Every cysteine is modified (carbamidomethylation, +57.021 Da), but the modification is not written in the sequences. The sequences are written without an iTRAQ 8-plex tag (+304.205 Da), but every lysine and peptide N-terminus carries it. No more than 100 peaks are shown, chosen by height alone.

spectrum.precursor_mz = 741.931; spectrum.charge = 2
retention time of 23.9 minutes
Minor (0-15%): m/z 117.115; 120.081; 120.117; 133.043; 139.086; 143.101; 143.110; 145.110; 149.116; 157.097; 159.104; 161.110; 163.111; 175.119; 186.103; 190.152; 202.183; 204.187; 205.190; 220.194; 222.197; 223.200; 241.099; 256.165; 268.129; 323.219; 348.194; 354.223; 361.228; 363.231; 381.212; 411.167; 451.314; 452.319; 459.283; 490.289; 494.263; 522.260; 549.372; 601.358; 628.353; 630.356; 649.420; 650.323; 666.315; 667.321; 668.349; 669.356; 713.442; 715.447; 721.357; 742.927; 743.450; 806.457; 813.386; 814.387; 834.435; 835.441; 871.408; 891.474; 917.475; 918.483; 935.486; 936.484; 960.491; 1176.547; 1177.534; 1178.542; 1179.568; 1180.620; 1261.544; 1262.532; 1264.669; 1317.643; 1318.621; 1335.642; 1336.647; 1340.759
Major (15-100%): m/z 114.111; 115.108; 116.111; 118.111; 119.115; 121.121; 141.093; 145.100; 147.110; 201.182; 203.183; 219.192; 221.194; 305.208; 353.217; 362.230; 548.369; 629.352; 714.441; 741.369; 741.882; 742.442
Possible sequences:
* GQCALTPK, high, 99%
Theoretical neutral mass: 1481.8486 Da
Explained intensity: 45%
Bond coverage: 7 of 7
Protein: Ig-like domain-containing protein (C7M84_018459, A0A3R7PET5)
Residues: 227-234
Species: Penaeus vannamei
Peak assignments:
114.111  reporter ion
115.108  reporter ion
116.111  reporter ion
117.115  reporter ion
118.111  reporter ion
119.115  reporter ion
120.117  reporter ion
121.121  reporter ion
133.043  imm C(cam)
305.208  whole tag
362.230  b1
363.231  b1+i
451.314  y1
452.319  y1+i
490.289  b2
548.369  y2
549.372  y2+i
649.420  y3
650.323  b3
721.357  b4
834.435  b5
835.441  b5+i
917.475  b6-18
918.483  b6-18+i
935.486  b6
936.484  b6+i

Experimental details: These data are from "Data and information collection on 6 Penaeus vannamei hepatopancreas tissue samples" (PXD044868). The sample was obtained from Penaeus vannamei. The sample: material: hepatopancreas; treatment: white spot syndrome virus infection; time: 12 h post infection. Proteins were subjected to digestion with trypsin. These spectra were measured on Q Exactive HF.